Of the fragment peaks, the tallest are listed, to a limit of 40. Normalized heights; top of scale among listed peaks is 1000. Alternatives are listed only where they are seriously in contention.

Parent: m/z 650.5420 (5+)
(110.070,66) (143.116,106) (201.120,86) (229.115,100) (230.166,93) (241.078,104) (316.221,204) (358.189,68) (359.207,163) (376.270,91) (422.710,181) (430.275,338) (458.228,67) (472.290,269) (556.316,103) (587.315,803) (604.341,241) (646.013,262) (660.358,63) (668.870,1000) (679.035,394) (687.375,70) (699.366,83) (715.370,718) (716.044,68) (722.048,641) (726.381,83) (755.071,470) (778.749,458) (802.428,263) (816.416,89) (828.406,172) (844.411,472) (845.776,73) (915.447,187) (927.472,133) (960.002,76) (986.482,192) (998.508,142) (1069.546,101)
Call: (tmt)-EIDQEAAVEVSQLRDPQHDLDRVK(tmt) - high
Mods: a TMT 6/10/11-plex tag on the N-terminus and a TMT 6/10/11-plex tag on K24
Theoretical neutral mass: 3247.7203 Da
Mass error: -14.3 ppm
Matched intensity: 83%
Backbone bonds with an ion: 16 of 23
Protein match: Cytochrome b-c1 complex subunit Rieske, mitochondrial (Uqcrfs1, Q9CR68)
Position in protein: 183-206
Taxon: Mus musculus
Annotated peaks: 376.270 y1 | 316.221 y3++ | 430.275 y5++ | 556.316 y7++ | 668.870 y9++ | 726.381 y10++ | 646.013 y14+++ | 679.035 y15+++ | 722.048 y16+++ | 755.071 y17+++ | 778.749 y18+++ | 802.428 y19+++ | 359.207 b1 | 472.290 b2 | 587.315 b3 | 715.370 b4 | 844.411 b5 | 915.447 b6 | 986.482 b7 | 660.358 y9-NH3++ | 960.002 y14-NH3++ | 687.375 a4 | 816.416 a5 | 201.120 int ID-CO | 229.115 int ID | 110.070 immonium H | 230.166 tag ion

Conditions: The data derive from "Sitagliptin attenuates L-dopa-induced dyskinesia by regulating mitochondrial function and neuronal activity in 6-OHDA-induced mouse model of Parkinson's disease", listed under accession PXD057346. Organism of origin: Mus musculus. Recorded for this sample: run type: fraction series; material: striatum; mixed conditions: vehicle + L-dopa and sitagliptin + L-dopa; fraction: fraction 05. Digestion protease: trypsin. Spectra from Orbitrap Exploris 240, fragmentation method HCD.